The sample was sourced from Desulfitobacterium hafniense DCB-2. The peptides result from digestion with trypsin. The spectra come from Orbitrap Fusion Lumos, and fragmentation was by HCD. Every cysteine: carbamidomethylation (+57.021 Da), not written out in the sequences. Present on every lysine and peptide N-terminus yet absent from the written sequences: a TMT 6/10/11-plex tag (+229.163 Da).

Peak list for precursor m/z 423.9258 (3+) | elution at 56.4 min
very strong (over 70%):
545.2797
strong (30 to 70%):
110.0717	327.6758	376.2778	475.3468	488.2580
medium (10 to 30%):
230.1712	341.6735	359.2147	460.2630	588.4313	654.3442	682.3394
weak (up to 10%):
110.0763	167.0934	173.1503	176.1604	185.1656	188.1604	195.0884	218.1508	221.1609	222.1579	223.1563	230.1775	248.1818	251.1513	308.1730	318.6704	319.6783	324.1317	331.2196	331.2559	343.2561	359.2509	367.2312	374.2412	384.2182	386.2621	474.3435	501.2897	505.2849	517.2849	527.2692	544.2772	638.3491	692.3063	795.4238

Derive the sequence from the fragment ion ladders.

The precursor m/z of 423.9258 at charge 3+ translates to a neutral mass of 1268.756 Da.

y series, read from the C-terminus, starting from water plus a proton (19.018):
y1 376.2778: +357.2600 = K(+229.16)
y2 475.3468: +99.0690 = V
y3 588.4313: +113.0845 = L/I
Between the last y ion and the whole peptide (MH+): 681.33 = an unread stretch

b ions in order from the N-terminus, measured from a proton (1.007):
b1 359.2147: +358.2074 = E with the terminal +229.16
b2 488.2580: +129.0433 = E
b3 545.2797: +57.0217 = G
b4 682.3394: +137.0597 = H
b5 795.4238: +113.0844 = L/I
Mass difference, last b ion to MH+ minus H2O: 456.33 = a gap (could be K(+229.16) + V, in either order)

Record: peptide EEGHLVK, matched; mass 1268.749 Da, calculated. The masses do not tell L from I, so that choice is not read from the ladders.

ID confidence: confident, 99%
Peaks accounted for: 545.2797 b(3); 110.0717 H immonium; 475.3468 y(2); 376.2778 y(1); 488.2580 b(2); 682.3394 b(4); 588.4313 y(3); 654.3442 a(4); 230.1712 intact tag; 341.6735 b(4)^2; 359.2147 b(1); 460.2630 a(2); 517.2849 a(3); 331.2196 a(1); 167.0934 internal GH-28; 195.0884 internal GH; 223.1563 internal HL-28; 795.4238 b(5); 251.1513 internal HL; 359.2509 y(1)-17; 527.2692 b(3)-18; 324.1317 internal EGH; 308.1730 internal GHL